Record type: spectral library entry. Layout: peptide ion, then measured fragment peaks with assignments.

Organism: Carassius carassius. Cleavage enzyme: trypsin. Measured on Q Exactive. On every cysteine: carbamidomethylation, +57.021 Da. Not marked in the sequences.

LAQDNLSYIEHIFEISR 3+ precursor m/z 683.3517
- 1735.86 / 100 <y14>
- 697.36 / 84 <y11^2>
- 651.34 / 60 <y5>
- 615.97 / 46
- 1030.52 / 32 <y8>
- 901.49 / 27 <y7>
- 650.36 / 27
- 1393.72 / 27 <y11>
- 923.96 / 25 <y15-NH3^2>
- 764.43 / 24 <y6>
- 1143.60 / 22 <y9>
- 653.84 / 21 <y10^2>
- 650.26 / 20
- 968.48 / 19
- 967.99 / 17 <y16^2>
- 418.74 / 17
- 753.90 / 17 <y12^2>
- 546.95 / 16
- 162.58 / 16
- 754.42 / 15
- 429.09 / 14
- 239.09 / 13
- 157.13 / 13 <a2>
- 355.07 / 10
- 313.11 / 9
- 319.22 / 9
- 185.13 / 8 <b2>
Estimated probability: 99%

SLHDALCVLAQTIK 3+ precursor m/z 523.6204
- 673.43 / 100 <y6>
- 560.34 / 97 <y5>
- 797.36 / 43 <b7>
- 706.35 / 38
- 772.49 / 37 <y7>
- 601.11 / 33
- 637.33 / 32 <b6>
- 301.15 / 27
- 896.43 / 18 <b8>
- 361.24 / 15 <y3>
- 650.11 / 15
- 302.06 / 14
- 1144.75 / 14
- 396.22 / 13
- 385.19 / 12
- 684.28 / 12
- 1288.81 / 12
- 1114.42 / 11
- 418.71 / 11
- 162.53 / 11
- 414.24 / 10 <int. LAQT>
- 830.67 / 10
- 546.93 / 9
- 191.12 / 9
- 546.86 / 9
- 453.21 / 9 <b4>
- 300.06 / 9
- 543.32 / 9 <y5-NH3>
- 617.06 / 8
- 303.06 / 8
- 338.18 / 7 <b3>
- 443.21 / 7
- 341.71 / 7
- 162.54 / 6
- 175.12 / 6
- 324.13 / 6 <int. HDA>
- 193.43 / 5
- 170.21 / 4
Estimated probability: 99%